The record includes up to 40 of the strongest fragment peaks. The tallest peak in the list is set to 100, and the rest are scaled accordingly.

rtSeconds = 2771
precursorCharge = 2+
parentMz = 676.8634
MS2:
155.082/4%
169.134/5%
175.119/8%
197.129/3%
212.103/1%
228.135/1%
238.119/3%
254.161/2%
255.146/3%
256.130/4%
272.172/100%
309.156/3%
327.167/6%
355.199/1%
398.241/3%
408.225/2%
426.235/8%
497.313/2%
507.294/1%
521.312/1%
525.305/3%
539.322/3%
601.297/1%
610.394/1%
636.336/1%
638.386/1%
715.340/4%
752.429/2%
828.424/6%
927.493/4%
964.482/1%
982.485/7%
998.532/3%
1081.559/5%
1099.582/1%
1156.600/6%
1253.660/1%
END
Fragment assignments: 175.119 (y1 +R), 272.172 (y2 +P), 601.297 (y5 +VDD), 715.340 (y6 +N), 828.424 (y7 +L), 927.493 (y8 +V), 998.532 (y9 +A), 1099.582 (y10 +T), 1156.600 (y11 +G), 1253.660 (y12 +P), 197.129 (b2 +VP), 355.199 (b4 +GT), 426.235 (b5 +A), 525.305 (b6 +V), 638.386 (b7 +L), 752.429 (b8 +N), 1081.559 (b11 +VDD), 254.161 (y2-H2O), 255.146 (y2-NH3), 408.225 (b5-H2O), 507.294 (b6-H2O), 169.134 (a2), 398.241 (a5), 497.313 (a6), 610.394 (a7), 155.082 (PG internal), 228.135 (LN internal), 238.119 (PGT-H2O internal), 256.130 (PGT internal), 327.167 (PGTA internal), 539.322 (PGTAVL internal)
Candidates: {"VPGTAVLNVDDPR": 0.99}
Elemental formula: C58H97N17O20
Monoisotopic mass: 1351.7096 Da

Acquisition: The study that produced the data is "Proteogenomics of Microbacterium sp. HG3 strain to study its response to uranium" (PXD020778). The material is from Microbacterium sp. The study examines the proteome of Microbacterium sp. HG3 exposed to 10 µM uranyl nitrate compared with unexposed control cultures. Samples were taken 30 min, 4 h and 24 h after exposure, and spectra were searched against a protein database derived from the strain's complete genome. Recorded for this sample: strain: HG3. Proteolysis: trypsin. The data come from Q Exactive HF.